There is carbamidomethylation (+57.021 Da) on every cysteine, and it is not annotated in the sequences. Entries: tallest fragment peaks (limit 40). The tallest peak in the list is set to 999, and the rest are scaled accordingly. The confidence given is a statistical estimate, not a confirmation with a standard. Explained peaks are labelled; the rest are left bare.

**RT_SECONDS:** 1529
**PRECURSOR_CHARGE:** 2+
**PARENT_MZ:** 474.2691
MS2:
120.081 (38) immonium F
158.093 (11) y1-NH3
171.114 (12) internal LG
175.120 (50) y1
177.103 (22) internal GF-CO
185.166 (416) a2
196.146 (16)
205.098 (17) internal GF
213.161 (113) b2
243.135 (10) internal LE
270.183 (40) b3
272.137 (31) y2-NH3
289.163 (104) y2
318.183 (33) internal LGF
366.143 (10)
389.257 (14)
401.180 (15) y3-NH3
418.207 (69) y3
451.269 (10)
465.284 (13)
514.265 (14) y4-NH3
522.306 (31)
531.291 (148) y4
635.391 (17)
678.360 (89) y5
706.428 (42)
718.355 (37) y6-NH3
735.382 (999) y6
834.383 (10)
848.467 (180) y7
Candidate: VLGFLENR
P(correct): 0.99
Modifications: none
Formula: C43H70N12O12
Theoretical neutral mass: 946.5236 Da
Error: +0.0 ppm
Matched intensity: 94%
Cleavages seen: 7 of 7
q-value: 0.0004
Protein match: RNA polymerase alpha subunit C-terminal domain-containing protein (KsCSTR_05280, Q1Q053)
Protein positions: 31-38
Species: Kuenenia stuttgartiensis
Residues the ladder does not order: none

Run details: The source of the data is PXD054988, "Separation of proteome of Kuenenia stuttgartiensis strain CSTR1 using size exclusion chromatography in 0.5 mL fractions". The sample was taken from Candidatus Kuenenia stuttgartensis. Cell extract of the anammox bacterium Kuenenia stuttgartiensis strain CSTR1 was separated by size exclusion chromatography into 0.5 mL fractions. Each fraction and the crude extract were analysed by shotgun proteomics to map protein elution profiles. Proteins were digested with trypsin. Instrument = Orbitrap Fusion; fragmentation = HCD.